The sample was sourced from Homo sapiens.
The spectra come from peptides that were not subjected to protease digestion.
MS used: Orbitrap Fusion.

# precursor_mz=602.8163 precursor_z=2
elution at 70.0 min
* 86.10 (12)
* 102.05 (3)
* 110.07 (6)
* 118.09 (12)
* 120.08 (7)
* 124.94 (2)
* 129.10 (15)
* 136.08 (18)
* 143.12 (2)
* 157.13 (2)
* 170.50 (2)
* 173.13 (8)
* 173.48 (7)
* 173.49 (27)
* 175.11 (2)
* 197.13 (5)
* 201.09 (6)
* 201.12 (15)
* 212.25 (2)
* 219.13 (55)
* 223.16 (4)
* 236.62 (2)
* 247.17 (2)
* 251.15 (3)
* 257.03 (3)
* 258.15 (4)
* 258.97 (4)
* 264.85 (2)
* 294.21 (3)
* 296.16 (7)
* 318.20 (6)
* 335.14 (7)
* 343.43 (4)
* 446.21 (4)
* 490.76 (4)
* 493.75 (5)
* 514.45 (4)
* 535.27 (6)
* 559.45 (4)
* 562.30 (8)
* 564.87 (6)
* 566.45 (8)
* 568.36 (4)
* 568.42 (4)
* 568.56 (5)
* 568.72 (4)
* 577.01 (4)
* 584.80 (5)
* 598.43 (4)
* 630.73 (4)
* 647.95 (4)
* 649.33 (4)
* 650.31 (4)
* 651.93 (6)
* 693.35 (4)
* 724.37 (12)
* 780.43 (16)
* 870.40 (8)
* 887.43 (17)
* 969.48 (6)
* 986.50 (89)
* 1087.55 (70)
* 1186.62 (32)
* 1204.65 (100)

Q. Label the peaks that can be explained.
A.
| m/z | ion |
|---|---|
| 118.09 | y1 |
| 219.13 | y2 |
| 318.20 | y3 |
| 780.43 | y7 |
| 490.76 | y9^2 |
| 296.16 | b3 |
| 724.37 | b7 |
| 887.43 | b8 |
| 986.50 | b9 |
| 493.75 | b9^2 |
| 1087.55 | b10 |
| 201.12 | y2-H2O |
| 649.33 | b6-H2O |
| 650.31 | b6-NH3 |
| 870.40 | b8-NH3 |
| 535.27 | b10-H2O^2 |
| 197.13 | a2 |
| 201.09 | int AE |
| 258.15 | int EK |
| 335.14 | int NGY |
| 86.10 | imm. L/I |
| 102.05 | imm. E |
| 136.08 | imm. Y |

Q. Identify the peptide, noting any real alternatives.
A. [Gln->pyro-Glu]-QLAEKNGYVTV [very high]

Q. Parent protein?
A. Vacuolar-sorting protein SNF8 (SNF8, Q96H20), residues 185 to 195.

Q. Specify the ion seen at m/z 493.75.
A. The peak at m/z 493.75 belongs to b9^2, i.e. the first 9 residues (QLAEKNGYV), charge 2+.

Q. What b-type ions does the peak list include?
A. b3, b7, b8, b9 and b10.

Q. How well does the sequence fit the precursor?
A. The m/z calculates to 602.8141, so the error is +3.7 ppm.